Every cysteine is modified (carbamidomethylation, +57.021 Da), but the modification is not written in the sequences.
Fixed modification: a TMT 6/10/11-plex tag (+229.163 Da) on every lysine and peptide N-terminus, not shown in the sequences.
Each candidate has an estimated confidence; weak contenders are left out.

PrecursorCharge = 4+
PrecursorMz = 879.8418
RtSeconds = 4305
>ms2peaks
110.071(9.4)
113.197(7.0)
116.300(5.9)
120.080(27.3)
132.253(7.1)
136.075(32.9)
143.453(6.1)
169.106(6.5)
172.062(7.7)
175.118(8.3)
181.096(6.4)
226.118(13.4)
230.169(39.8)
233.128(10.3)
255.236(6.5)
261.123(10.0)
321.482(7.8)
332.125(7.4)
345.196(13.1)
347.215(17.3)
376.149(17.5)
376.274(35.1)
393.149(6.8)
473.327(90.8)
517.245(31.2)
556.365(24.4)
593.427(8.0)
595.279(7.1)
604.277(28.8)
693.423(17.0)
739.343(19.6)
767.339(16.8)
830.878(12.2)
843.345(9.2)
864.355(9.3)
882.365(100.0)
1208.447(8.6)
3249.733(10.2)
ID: DGDSYDPYDFS(+79.97)DT(+79.97)EEEM(+15.99)PQVHT(+79.97)PK
P(correct): 40%
Not ruled out: DGDSYDPY(+79.97)DFS(+79.97)DTEEEM(+15.99)PQVHT(+79.97)PK [30%]; DGDSYDPY(+79.97)DFSDT(+79.97)EEEM(+15.99)PQVHT(+79.97)PK [20%]
Source protein: DNA replication licensing factor MCM3 (MCM3, P25205)
Position in protein: 701-724
Peak annotations (best match):
376.274	y1+
473.327	y2+
345.196	b1+
517.245	b3+
604.277	b4+
767.339	b5+
882.365	b6+
556.365	y3-H3PO4+
693.423	y4-H3PO4+
347.215	y4-H3PO4++
864.355	b6-H2O+
739.343	a5+
226.118	int. PQ
233.128	int. PY-CO
261.123	int. PY
376.149	int. YDP
110.071	imm(H)
120.080	imm(F)
136.075	imm(Y)
230.169	tag ion

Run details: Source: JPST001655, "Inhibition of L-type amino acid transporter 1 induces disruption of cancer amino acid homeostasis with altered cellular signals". Organism(s): Homo sapiens. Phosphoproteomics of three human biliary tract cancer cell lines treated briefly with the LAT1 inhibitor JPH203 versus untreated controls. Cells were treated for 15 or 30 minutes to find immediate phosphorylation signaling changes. Recorded for this sample: material: biliary tract cancer cells; strain: KKU-100; time: 30 min; extract: Fe(III)-IMAC phosphopeptide enrichment. Digestion of the proteins employed trypsin. The data come from Q Exactive.